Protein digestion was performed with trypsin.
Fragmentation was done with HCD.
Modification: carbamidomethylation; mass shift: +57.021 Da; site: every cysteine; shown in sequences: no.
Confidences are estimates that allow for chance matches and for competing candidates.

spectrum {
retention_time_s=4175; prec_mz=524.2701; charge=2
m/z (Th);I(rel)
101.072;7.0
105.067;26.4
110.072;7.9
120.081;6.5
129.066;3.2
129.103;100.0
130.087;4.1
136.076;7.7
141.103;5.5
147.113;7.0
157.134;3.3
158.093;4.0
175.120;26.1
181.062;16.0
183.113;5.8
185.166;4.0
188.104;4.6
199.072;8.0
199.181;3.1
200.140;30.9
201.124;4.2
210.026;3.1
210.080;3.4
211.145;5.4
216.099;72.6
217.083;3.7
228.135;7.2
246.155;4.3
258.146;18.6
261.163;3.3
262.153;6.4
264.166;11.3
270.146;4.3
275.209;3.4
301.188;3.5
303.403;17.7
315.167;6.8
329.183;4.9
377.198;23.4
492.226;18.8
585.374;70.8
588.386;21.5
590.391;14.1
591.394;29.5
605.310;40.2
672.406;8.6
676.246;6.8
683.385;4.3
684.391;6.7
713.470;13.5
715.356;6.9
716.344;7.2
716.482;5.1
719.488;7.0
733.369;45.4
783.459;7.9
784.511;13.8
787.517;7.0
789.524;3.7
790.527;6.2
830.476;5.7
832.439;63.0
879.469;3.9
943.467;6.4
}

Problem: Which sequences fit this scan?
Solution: SQVQIDAMR
Est. probability: 0.99
Close rivals: nothing close

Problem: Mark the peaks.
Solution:
b2: 216.099
y7: 832.439
y6: 733.369
y5: 605.310
y1: 175.120
y3: 377.198
y4: 492.226
b2-NH3: 199.072
y6-NH3: 716.344
immonium Q: 101.072
y6-H2O: 715.356
b3: 315.167
y8-NH3: 943.467
a2: 188.104
y1-NH3: 158.093

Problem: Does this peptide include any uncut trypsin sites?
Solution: Missed cleavages: none.